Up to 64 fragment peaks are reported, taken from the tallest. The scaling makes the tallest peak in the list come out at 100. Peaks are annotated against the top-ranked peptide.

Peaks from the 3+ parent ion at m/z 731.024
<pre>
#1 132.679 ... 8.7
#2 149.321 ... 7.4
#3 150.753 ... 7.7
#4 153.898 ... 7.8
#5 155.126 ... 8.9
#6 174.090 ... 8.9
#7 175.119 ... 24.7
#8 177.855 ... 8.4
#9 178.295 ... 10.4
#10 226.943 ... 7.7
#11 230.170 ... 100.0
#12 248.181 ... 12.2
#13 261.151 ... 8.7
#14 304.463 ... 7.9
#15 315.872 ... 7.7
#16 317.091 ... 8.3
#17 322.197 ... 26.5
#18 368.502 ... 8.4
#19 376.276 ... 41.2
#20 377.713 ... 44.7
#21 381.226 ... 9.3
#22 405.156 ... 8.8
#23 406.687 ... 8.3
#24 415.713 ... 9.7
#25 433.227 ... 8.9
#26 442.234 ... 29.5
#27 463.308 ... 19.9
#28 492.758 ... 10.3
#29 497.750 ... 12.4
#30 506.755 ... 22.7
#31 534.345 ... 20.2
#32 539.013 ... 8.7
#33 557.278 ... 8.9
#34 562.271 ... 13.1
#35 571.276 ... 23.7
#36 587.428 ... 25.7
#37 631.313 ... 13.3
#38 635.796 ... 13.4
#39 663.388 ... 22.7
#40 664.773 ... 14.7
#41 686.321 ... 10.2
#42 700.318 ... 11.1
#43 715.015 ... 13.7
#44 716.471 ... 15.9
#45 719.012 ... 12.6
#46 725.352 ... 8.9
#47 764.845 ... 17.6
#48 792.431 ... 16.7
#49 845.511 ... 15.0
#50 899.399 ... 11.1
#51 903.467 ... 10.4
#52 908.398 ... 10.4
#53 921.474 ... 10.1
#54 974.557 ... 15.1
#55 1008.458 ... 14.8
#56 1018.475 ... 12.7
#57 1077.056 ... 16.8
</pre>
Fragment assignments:
376.276 y1
463.308 y2
534.345 y3
663.388 y4
792.431 y5
921.474 y6
587.428 b1
377.713 b2^2+
442.234 b3^2+
506.755 b4^2+
571.276 b5^2+
635.796 b6^2+
700.318 b7^2+
764.845 b8^2+
908.398 b11^2+
903.467 y6-H2O
433.227 b3-H2O^2+
497.750 b4-H2O^2+
562.271 b5-H2O^2+
899.399 b11-H2O^2+
725.352 parent-NH3^3+
230.170 whole tag
What it could be:
1) (+229.16)-K(+229.16)EEEEEEEEASK(+229.16) with a calcium ion in place of two protons (+37.947 Da); the site is not settled, probability 0.90
Protein match: Alpha-internexin (Ina, P46660); Organism: Mus musculus; Measured neutral mass: 2190.050 Da

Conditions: In terms of species, the sample is from Mus musculus. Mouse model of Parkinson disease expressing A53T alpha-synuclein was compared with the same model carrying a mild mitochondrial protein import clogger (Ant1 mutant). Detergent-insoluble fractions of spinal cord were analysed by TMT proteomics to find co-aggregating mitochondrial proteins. Conditions of this sample: material: spinal cord, Triton X-100 insoluble fraction; extract: 0.5% Triton X-100 insoluble fraction. Protein cleavage by trypsin. Recorded on Orbitrap Fusion Lumos.